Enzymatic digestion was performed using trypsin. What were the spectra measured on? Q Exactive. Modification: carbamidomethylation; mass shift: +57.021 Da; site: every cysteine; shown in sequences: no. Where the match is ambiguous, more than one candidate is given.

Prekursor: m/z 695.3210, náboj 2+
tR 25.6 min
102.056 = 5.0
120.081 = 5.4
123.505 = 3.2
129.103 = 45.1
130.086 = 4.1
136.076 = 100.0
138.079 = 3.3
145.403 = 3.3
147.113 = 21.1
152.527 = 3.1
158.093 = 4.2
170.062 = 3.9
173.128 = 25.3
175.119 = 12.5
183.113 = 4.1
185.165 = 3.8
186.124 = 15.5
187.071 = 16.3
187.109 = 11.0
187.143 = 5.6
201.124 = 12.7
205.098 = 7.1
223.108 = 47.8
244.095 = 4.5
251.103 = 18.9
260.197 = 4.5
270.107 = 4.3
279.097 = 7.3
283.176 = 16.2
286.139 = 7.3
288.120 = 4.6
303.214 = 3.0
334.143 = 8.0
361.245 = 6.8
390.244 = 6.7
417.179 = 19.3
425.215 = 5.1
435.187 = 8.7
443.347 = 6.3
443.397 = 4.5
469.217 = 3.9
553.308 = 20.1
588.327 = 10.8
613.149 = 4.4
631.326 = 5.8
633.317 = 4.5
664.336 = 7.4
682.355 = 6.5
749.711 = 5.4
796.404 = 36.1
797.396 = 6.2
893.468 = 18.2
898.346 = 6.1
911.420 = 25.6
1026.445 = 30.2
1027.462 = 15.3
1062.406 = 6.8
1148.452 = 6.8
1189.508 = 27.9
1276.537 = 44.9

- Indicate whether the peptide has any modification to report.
  No, none.

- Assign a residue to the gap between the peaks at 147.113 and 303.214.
  Between the peaks lies a gap of 156.101, matching arginine (R), for which the residue mass is 156.101.

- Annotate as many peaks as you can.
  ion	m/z
immonium E	102.056
y1-H2O	129.103
y1-NH3	130.086
immonium Y	136.076
y1	147.113
a2	173.128
b2-H2O	183.113
b2	201.124
internal SY-CO	223.108
internal NE	244.095
internal SY	251.103
internal YD	279.097
y2	303.214
y3	390.244
y4	553.308
y5-H2O	664.336
y5	682.355
y6	796.404
y7	911.420
y8	1026.445
y9	1189.508
y10	1276.537

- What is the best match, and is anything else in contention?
  ISYDDNEYSRK - firm